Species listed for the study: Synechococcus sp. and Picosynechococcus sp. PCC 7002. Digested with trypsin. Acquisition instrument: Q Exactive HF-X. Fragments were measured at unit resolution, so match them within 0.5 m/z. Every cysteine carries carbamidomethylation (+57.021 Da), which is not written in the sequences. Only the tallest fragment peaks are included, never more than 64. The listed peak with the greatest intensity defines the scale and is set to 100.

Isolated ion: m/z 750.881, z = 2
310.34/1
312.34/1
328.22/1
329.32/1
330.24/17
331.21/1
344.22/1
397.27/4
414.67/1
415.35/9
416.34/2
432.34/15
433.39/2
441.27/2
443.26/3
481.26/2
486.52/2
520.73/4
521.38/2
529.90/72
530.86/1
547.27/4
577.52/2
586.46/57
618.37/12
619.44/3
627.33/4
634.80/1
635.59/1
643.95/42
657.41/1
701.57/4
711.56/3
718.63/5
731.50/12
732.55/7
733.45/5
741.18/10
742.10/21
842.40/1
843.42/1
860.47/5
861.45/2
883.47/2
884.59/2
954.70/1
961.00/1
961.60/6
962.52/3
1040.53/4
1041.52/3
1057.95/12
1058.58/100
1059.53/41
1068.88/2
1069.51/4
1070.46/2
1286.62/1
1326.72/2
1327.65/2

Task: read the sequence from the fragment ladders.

Precursor m/z 750.881 at 2+ works out to 1499.747 Da neutral mass.

Starting from water plus a proton (19.018), the y series reads from the C-terminus:
y(n) 432.34: +413.32 = a stretch that the mass alone does not identify
y(n) 547.27: +114.93 = D
y(n) 618.37: +71.10 = A
y(n) 731.50: +113.13 = L/I
y(n) 860.47: +128.97 = E
y(n) 961.60: +101.13 = T
y(n) 1058.58: +96.98 = P
Remaining mass between the last y ion and MH+: 442.17 = a stretch that the mass alone does not identify

We read the b series from the N-terminus, starting from a proton (1.007):
b(n) 330.24: +329.23 = a stretch that the mass alone does not identify
b(n) 443.26: +113.02 = L/I
b(n) 883.47: +440.21 = a stretch that the mass alone does not identify
b(n) 1069.51: +186.04 = a gap that may be W, or A + D, or E + G, or S + V (this step gives no order)
b(n) 1326.72: +257.21 = a gap that may be A + W, or C(+57.02) + P, or E + K/Q, or R + T (this step gives no order)
Remaining mass between the last b ion and MH+ - H2O: 156.02 = R

What the steps support is {329.23}LPTELAD{257.21}R; they leave the rest open. L is written for L/I.

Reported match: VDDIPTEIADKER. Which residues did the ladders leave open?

VDD accounts for the 329.23 gap (calc. 329.122).
KE accounts for the 257.21 gap (calc. 257.138).
Its calculated mass is 1499.747 Da, and the precursor gives 1499.747.

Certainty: 99%
Identified fragments: 1058.58 is y9 | 529.90 is y9 2+ | 586.46 is y10 2+ | 643.95 is y11 2+ | 1059.53 is y9 iso1 | 742.10 is p-H2O 2+ | 330.24 is b3 | 432.34 is y3 | 618.37 is y5 | 731.50 is y6 | 415.35 is a4 or y3-NH3 | 732.55 is y6 iso1 | 961.60 is y8 | 860.47 is y7 | 547.27 is y4 | 1040.53 is y9-H2O | 701.57 is y12 2+ | 1069.51 is b10 | 443.26 is b4 | 962.52 is y8 iso1 | 619.44 is y5 iso1 | 1326.72 is b12 | 577.52 is y10-H2O 2+ | 883.47 is b8 | 861.45 is y7 iso1 | 433.39 is y3 iso1 | 1070.46 is b10 iso1 | 1327.65 is b12 iso1